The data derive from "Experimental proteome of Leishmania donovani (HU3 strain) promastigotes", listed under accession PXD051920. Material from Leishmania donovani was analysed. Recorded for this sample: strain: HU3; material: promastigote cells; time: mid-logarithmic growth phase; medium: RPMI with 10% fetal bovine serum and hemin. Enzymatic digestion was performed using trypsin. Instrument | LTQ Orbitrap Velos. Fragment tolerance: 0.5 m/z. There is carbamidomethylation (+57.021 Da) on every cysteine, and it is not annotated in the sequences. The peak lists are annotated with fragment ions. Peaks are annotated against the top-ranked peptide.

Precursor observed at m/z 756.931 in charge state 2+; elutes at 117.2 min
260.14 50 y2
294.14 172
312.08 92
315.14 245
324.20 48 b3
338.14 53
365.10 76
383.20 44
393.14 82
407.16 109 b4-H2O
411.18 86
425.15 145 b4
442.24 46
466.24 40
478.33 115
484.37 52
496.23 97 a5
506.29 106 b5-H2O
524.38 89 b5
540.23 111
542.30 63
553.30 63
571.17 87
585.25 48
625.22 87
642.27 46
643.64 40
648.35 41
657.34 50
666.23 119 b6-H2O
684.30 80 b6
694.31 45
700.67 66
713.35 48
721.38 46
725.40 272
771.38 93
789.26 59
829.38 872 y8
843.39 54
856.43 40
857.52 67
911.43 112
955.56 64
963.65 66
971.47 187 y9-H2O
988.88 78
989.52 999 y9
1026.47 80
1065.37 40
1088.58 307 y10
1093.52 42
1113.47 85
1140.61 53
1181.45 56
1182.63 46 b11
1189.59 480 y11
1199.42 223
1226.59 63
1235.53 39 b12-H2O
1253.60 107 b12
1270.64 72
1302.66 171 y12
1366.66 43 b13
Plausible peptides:
1) IPLTVCPTSNVALK 99%
Mods: only the fixed ones
Elemental formula: C67H117N17O20S
Theoretical neutral mass: 1511.8382 Da
Intensity explained: 53%
Bonds covered: 8 of 13
Organism: Leishmania donovani
Neutral mass: 1511.847 Da